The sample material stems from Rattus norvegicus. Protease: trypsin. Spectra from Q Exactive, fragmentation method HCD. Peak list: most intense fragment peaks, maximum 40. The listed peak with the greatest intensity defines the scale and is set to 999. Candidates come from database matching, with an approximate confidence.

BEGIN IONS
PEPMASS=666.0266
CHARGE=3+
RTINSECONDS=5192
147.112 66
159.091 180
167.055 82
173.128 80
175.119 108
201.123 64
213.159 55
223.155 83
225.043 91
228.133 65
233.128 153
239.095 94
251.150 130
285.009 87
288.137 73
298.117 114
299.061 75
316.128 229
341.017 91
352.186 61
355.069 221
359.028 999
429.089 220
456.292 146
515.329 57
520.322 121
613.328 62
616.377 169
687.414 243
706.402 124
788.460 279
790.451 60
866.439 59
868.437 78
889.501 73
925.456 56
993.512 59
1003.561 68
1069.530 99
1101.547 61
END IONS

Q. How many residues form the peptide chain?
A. It contains 18 residues.

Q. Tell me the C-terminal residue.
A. Arginine [R].

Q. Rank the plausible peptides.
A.
* HLVGLWTADNTTATNLLR - confident

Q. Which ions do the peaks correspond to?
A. 175.119 is y1 | 515.329 is y4 | 616.377 is y5 | 687.414 is y6 | 788.460 is y7 | 889.501 is y8 | 251.150 is b2 | 520.322 is b5 | 706.402 is b6 | 993.512 is b9 | 1101.547 is y10-NH3 | 223.155 is a2 | 159.091 is imm(W)

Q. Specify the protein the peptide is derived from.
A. DnaJ heat shock protein family (Hsp40) member C13 (Dnajc13, A0A8I6AFJ7), residues 636 to 653.

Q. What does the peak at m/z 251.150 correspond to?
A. m/z 251.150 corresponds to b2, i.e. the first 2 residues (HL), charge 1+.

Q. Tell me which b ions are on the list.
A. b2, b5, b6 and b9.

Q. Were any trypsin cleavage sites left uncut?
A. No, none.